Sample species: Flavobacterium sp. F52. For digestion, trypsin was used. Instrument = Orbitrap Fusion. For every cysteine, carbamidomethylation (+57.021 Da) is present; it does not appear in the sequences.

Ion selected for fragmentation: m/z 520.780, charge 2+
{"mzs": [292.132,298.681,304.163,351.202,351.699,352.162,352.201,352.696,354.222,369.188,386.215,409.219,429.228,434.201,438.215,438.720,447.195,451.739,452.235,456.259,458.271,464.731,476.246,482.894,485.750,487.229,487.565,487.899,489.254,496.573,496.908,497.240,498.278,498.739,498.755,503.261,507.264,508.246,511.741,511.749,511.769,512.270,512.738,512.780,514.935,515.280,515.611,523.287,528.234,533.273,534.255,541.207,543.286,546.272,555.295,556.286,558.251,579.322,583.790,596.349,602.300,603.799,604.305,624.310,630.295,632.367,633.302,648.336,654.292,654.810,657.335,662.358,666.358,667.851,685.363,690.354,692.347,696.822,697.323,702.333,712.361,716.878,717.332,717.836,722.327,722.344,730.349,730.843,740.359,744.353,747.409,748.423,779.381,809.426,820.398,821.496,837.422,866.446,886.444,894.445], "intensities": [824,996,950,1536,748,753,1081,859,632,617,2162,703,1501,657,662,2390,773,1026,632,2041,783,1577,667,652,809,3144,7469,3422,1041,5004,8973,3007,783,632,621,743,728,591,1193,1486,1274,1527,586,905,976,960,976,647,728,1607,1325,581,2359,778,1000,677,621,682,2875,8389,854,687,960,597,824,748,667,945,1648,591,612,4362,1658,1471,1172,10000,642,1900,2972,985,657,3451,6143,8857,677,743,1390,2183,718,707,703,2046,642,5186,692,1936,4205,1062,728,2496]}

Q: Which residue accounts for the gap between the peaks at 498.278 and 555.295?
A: Measured gap 57.017 versus residue mass 57.021: a match to glycine (G).

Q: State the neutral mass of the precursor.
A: Subtract 1.00728 from the m/z and multiply the result by 2: 1039.545 Da.

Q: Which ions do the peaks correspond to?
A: 351.20: y3 | 369.19: b3-H2O | 438.72: b8-H2O++ | 456.26: y8++ | 498.28: y4 | 511.77: p-H2O++ | 512.27: p-NH3++ | 543.29: b5 | 555.30: y5 | 662.36: a6 | 690.35: b6 | 809.43: a7 | 820.40: b7-NH3 | 837.42: b7 | 866.45: a8 | 894.45: b8

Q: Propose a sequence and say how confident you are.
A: ERTVGFFGK (secure)
Likely co-fragmented peptide: KTFESFPKPLPNR (3+), giving 386.22: y3 | 596.35: y5 | 740.36: b6 | 821.50: y7